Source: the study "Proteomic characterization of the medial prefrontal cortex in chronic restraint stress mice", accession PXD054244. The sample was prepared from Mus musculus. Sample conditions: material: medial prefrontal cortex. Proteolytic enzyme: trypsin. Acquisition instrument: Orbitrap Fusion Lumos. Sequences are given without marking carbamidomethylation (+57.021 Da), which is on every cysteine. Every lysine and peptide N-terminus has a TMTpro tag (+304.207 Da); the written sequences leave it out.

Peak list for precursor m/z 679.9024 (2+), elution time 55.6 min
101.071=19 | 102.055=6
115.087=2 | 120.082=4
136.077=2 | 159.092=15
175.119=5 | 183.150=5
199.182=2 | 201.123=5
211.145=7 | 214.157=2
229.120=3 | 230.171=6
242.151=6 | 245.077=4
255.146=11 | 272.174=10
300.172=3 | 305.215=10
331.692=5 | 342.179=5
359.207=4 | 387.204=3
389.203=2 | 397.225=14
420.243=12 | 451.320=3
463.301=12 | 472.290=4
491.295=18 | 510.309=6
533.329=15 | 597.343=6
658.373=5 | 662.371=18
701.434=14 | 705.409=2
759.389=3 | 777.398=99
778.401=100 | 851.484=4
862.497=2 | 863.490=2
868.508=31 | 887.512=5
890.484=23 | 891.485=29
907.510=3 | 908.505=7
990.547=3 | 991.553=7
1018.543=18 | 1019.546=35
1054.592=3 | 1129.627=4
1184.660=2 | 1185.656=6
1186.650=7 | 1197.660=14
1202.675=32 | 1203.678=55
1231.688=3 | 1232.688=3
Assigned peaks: 159.092 -> imm. W, 175.119 -> y1, 255.146 -> y2-NH3, 272.174 -> y2, 305.215 -> whole tag, 342.179 -> y3-NH3, 359.207 -> y3, 463.301 -> a1, 472.290 -> y4, 491.295 -> b1, 658.373 -> y5, 701.434 -> b3, 851.484 -> y7-NH3, 868.508 -> y7, 887.512 -> b4
Peptide matches:
* WPLWLSPR - very high, 99%
Formula: C61[13C]7H100N14[15N]2O13
Calculated monoisotopic mass: 1357.7831 Da
Share of listed intensity explained: 20%
Bonds covered: 6 of 7
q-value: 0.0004
Protein match: Threonine--tRNA ligase 2, cytoplasmic (Tars3, Q8BLY2)
Position in protein: 679-686
Species: Mus musculus
Order not fixed by the main ion series: P2-L3